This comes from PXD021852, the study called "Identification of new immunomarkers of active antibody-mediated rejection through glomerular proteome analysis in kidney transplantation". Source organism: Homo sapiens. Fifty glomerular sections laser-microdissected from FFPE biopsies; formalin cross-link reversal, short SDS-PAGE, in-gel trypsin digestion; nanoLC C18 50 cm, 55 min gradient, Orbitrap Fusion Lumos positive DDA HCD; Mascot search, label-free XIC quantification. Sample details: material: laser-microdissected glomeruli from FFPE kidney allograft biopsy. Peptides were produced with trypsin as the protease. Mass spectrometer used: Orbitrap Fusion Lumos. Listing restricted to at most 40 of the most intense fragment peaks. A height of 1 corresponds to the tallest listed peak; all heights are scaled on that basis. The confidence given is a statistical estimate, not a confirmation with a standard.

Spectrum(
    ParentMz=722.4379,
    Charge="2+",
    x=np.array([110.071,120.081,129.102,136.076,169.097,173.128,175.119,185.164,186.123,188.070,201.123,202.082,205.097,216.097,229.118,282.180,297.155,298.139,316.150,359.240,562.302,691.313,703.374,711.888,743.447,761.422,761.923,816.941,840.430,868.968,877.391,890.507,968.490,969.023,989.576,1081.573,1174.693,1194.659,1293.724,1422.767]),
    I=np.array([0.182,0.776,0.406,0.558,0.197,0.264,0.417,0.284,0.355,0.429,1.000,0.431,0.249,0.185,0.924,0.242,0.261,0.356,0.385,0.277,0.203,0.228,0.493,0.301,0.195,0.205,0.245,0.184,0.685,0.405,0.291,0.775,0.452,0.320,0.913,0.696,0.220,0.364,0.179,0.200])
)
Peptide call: GVLK[Carbamidomethyl]VFLENVIR [0.40]
Neutral mass: 1442.861 Da
Assigned peaks: 120.081 is imm. F, 129.102 is a2, 175.119 is y1, 743.447 is y6, 890.507 is y7, 989.576 is y8, 1174.693 is y9